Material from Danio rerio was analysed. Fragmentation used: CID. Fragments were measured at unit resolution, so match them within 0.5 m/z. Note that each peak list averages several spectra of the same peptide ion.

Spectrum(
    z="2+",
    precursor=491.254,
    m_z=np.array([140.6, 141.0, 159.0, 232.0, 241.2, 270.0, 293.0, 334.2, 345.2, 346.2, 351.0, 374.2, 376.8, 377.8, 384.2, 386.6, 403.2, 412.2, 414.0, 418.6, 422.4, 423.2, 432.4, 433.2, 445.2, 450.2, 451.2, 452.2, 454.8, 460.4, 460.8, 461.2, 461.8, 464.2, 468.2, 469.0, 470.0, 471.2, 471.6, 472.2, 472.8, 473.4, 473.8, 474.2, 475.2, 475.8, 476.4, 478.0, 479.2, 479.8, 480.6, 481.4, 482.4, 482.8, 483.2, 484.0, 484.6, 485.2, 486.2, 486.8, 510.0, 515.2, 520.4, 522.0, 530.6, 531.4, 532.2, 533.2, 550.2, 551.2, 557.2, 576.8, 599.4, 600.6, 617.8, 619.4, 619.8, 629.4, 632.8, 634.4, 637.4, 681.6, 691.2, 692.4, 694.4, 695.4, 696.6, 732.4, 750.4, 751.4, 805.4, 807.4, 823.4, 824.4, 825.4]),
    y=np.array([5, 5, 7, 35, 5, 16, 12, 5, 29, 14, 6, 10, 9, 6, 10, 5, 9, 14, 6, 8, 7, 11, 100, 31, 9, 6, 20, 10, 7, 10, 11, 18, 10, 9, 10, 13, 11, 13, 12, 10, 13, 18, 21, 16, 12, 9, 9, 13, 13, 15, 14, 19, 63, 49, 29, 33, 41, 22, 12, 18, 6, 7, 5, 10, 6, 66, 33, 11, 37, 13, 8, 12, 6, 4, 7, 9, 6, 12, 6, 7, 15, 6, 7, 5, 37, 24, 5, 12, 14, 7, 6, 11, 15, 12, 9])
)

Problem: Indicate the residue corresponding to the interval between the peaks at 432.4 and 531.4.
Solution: They sit 99.0 apart, and that matches valine (V) (residue mass 99.1).

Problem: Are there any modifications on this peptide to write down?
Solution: Modifications to report: none.

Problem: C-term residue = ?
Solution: The residue is arginine (R).

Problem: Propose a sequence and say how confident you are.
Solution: ASEYVSLGR
Confidence in the match: firm, 99%

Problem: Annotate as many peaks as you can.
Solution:
* 141.0 = b2-H2O+
* 159.0 = b2+
* 232.0 = y2+
* 345.2 = y3+
* 412.2 = y7++
* 432.4 = y4+
* 433.2 = y4+ 13C
* 451.2 = b4+
* 482.4 = precursor-H2O++
* 531.4 = y5+
* 550.2 = b5+
* 551.2 = b5+ 13C
* 694.4 = y6+
* 732.4 = b7-H2O+
* 750.4 = b7+
* 751.4 = b7+ 13C
* 805.4 = y7-H2O+
* 807.4 = b8+
* 823.4 = y7+

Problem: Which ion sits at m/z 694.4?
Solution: m/z 694.4 is y6+: the last 6 residues (YVSLGR), charge 1+.

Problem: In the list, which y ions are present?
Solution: y2, y3, y4, y5, y6 and y7.

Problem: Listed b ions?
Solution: b2, b4, b5, b7 and b8.

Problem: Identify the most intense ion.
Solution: Ion: y4+. m/z: 432.4. Corresponds to the last 4 residues (SLGR), charge 1+.